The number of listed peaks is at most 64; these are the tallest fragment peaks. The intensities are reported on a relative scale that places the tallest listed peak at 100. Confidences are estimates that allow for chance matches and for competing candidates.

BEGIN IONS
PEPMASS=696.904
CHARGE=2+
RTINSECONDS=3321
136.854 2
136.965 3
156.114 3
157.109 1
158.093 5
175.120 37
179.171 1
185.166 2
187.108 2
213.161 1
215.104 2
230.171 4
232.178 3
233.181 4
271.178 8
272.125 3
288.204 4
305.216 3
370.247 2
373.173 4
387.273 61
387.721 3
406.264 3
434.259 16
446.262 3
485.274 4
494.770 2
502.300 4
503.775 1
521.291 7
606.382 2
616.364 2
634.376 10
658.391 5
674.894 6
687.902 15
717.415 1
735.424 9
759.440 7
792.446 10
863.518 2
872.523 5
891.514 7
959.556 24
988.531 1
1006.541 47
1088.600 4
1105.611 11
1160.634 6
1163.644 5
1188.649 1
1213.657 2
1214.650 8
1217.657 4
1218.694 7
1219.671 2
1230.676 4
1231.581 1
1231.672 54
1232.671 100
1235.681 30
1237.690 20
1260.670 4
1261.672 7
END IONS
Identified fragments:
157.109: y1-H2O
158.093: y1-NH3
175.120: y1
185.166: VL-CO internal
187.108: VD-CO internal
213.161: VL internal
215.104: VD internal
271.178: y2-NH3
272.125: GVD internal
288.204: y2
305.216: cleaved tag
370.247: y3-NH3
373.173: TGVD internal
387.273: y3
406.264: a1
434.259: b1
485.274: y4-NH3
502.300: y4
521.291: b2
606.382: a3
616.364: b3-H2O
634.376: b3
658.391: y6
687.902: precursor-H2O^2+
717.415: b4-H2O
735.424: b4
759.440: y7
792.446: b5
863.518: a6
872.523: y8
891.514: b6
959.556: y9
988.531: b7-H2O
1006.541: b7
1105.611: b8
1218.694: b9
Candidate peptides:
  [TMTpro]-ESLTGVDVLR, confident
Mods: a TMTpro tag on the N-terminus | Theoretical neutral mass: 1391.7945 Da | Intensity explained: 54% | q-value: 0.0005

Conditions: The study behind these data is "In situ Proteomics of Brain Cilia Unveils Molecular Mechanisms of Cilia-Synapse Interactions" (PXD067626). Origin (species): Mus musculus. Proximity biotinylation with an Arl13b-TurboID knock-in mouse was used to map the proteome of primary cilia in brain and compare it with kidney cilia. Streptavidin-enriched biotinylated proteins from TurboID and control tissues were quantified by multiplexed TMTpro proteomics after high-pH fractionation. Conditions of this sample: extract: streptavidin-enriched biotinylated proteins; fraction: fraction 4. Digestion: trypsin. The method of fragmentation was HCD.